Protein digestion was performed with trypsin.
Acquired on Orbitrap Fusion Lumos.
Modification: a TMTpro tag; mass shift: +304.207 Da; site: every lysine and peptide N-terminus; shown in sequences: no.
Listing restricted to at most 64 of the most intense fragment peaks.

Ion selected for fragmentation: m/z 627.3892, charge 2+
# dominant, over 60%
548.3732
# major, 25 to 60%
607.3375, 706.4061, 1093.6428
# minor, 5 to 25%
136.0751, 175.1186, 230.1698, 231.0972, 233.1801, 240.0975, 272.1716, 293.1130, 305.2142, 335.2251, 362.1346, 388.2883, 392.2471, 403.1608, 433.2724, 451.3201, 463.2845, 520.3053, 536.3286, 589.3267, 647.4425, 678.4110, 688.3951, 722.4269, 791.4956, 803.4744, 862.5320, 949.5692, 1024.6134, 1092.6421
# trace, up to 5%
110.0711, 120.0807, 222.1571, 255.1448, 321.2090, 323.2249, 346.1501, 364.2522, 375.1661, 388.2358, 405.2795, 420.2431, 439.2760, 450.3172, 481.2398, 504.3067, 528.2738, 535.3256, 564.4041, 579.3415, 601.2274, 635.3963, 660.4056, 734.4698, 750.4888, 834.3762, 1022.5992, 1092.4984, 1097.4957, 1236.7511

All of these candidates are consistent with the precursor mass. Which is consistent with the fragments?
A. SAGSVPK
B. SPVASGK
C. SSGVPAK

A. Number of matched b and y ions: 11 for A, 3 for B and 3 for C.

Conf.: 99%
Ions assigned: 305.2142 tag ion | 364.2522 a1 | 392.2471 b1 | 451.3201 y1 | 463.2845 b2 | 520.3053 b3 | 548.3732 y2 | 579.3415 a4 | 589.3267 b4-18 | 607.3375 b4 | 647.4425 y3 | 678.4110 a5 | 688.3951 b5-18 | 706.4061 b5 | 734.4698 y4 | 791.4956 y5 | 862.5320 y6